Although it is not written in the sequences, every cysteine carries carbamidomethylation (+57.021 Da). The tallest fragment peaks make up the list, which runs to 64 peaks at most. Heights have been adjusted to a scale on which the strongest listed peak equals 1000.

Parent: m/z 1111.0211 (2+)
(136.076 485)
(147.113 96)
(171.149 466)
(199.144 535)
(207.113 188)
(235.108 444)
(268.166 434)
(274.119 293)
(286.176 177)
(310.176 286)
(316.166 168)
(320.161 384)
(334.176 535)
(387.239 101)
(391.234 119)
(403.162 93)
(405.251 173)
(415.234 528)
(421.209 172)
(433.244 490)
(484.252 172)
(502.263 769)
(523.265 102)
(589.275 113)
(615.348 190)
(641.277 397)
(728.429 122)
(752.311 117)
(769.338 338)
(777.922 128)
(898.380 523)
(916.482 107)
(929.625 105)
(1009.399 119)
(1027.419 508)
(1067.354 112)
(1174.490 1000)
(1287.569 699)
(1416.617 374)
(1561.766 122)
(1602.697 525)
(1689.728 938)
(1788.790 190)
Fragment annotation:
- imm(Y), 136.08
- y1, 147.11
- a2, 171.15
- b2, 199.14
- internal-SF-CO, 207.11
- internal-SF, 235.11
- b3-H2O, 268.17
- internal-SW, 274.12
- b3, 286.18
- y2, 310.18
- internal-VSF-H2O, 316.17
- internal-VSF, 334.18
- internal-SWE, 403.16
- a4, 405.25
- b4-H2O, 415.23
- y3-H2O, 421.21
- b4, 433.24
- y5, 641.28
- y6-NH3, 752.31
- y6, 769.34
- y7, 898.38
- y8, 1027.42
- y9, 1174.49
- y10, 1287.57
- y11, 1416.62
- y12, 1602.70
- y13, 1689.73
- y14, 1788.79
Top candidate: VVSFVSWELFEEQSDEYK
Match confidence: 0.99
Other contenders: none found
Modifications: none
Chemical formula: C103H145N21O34
Error: +0.6 ppm
Protein match: transketolase (KK1_031309, A0A151RWZ7)
Taxon: Cajanus cajan
Measured neutral mass: 2220.028 Da
Stretches of unproven order: S14-E16

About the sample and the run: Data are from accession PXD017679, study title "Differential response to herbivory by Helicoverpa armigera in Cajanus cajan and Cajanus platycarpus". Sample organism: Cajanus cajan. Recorded for this sample: material: leaf. Digestion protease: trypsin. Mass spectrometer: Q Exactive HF.